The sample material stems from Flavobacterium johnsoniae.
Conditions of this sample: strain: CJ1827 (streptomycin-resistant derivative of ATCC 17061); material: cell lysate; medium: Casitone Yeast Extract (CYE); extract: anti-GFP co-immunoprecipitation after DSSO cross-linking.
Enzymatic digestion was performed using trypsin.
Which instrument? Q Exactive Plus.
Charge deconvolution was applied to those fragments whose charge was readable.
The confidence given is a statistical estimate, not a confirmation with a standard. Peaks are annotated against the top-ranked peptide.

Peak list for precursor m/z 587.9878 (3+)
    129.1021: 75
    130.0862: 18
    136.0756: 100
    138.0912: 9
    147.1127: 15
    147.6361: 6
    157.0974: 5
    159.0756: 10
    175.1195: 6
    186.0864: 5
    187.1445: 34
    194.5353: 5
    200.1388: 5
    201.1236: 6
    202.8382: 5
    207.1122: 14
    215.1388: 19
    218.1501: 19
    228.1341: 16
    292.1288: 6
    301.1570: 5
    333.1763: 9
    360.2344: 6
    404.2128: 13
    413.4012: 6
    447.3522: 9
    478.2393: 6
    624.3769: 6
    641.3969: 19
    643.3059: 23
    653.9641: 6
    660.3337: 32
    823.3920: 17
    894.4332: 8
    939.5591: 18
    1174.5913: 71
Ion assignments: 147.11 is y1, 218.15 is y2, 333.18 is y3, 404.21 is y4, 660.33 is y6, 823.39 is y7, 894.43 is y8, 200.14 is b2, 641.40 is b6, 939.56 is b9, 129.10 is y1-H2O, 130.09 is y1-NH3, 201.12 is y2-NH3, 643.31 is y6-NH3, 624.38 is b6-NH3, 186.09 is NA internal, 187.14 is LT-CO internal, 215.14 is LT internal, 228.13 is LN internal, 292.13 is YQ internal, 136.08 is immonium Y
Sequence: KALTLNLNAYQQADAK [0.99]
Modifications: none; Chemical formula: C77H128N22O25; Share of listed intensity explained: 73%; Cleavages seen: 9 of 15; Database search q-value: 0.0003; Precursor neutral mass: 1760.942 Da; Order not shown by the fragments: K1-A2, L3-N6, L7-N8